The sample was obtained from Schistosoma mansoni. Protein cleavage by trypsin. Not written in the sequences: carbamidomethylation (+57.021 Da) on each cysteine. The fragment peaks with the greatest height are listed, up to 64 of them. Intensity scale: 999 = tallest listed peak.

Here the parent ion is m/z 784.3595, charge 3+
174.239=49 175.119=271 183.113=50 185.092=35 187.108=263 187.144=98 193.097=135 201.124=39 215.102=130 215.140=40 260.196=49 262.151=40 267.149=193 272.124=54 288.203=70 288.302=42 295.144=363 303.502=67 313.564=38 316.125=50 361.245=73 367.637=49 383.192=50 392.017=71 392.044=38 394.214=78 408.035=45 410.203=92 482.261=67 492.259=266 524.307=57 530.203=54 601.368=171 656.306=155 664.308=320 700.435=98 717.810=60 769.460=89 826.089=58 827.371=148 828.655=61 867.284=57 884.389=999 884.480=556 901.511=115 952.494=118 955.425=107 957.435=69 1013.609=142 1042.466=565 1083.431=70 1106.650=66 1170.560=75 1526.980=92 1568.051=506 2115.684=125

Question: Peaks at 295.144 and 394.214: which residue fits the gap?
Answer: Observed 99.070, residue mass 99.068, matched to valine (V).

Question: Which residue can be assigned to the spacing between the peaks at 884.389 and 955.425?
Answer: The gap is 71.036, which matches alanine (A), residue mass 71.037.

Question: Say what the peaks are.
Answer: 175.119: y1 +R; 262.151: y2 +S; 492.259: y4 +MV; 664.308: y6 +GD; 827.371: y7 +Y; 884.389: y8 +G; 955.425: y9 +A; 1042.466: y10 +S; 295.144: b2 +FF; 394.214: b3 +V; 267.149: a2; 183.113: internal LS-H2O; 187.108: internal VS; 201.124: internal LS

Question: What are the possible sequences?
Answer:
1) FFVLDECDGLLSAGYGDMVSR, probability 99%

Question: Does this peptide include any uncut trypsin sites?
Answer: Zero.